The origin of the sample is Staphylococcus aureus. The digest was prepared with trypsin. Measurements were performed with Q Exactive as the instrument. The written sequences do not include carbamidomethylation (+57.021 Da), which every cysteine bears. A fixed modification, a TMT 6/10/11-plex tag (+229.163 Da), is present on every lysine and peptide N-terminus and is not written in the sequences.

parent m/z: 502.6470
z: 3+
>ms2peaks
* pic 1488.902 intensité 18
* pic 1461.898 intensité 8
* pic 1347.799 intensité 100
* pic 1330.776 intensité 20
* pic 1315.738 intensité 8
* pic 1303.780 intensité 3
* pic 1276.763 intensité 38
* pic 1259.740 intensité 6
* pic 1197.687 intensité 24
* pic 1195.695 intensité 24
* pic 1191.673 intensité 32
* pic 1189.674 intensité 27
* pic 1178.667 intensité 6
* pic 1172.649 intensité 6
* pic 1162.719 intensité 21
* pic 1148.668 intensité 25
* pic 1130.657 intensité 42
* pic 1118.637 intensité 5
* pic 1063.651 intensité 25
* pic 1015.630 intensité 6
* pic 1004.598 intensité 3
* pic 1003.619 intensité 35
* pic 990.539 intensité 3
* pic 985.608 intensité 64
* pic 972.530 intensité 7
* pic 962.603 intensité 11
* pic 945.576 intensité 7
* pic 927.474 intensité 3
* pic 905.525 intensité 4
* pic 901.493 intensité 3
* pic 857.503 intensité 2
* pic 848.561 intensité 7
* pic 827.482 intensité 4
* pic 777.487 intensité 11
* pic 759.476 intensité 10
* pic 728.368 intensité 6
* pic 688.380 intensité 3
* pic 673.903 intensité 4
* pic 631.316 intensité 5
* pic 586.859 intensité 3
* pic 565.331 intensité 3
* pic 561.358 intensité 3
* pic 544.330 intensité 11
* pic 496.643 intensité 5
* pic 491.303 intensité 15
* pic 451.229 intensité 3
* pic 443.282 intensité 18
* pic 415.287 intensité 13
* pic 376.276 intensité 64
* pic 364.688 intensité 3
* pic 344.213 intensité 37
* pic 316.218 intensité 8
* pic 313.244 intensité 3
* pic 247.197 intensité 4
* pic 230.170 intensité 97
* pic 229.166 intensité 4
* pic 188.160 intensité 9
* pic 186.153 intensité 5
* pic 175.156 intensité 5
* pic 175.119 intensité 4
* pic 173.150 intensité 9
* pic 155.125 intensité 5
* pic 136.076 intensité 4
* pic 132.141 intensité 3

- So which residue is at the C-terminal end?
  That is lysine (K).

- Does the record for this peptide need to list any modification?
  The answer is no.

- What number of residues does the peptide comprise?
  The peptide has 7 residues.

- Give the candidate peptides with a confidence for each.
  {"NVTNKDK": "secure, 99%"}

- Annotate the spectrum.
  230.170: whole tag
316.218: a(1)
344.213: b(1)
376.276: y(1)
415.287: a(2)
443.282: b(2)
491.303: y(2)
496.643: p-H2O+++
544.330: b(3)
688.380: int TNKD
848.561: y(3)
945.576: y(4)-NH3
962.603: y(4)
1015.630: b(5)
1063.651: y(5)
1130.657: b(6)
1162.719: y(6)

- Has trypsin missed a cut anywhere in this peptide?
  The number of missed sites is 1: after K5.

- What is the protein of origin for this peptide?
  Uncharacterized leukocidin-like protein 2 (SAV2005, Q931I5), residues 53 to 59.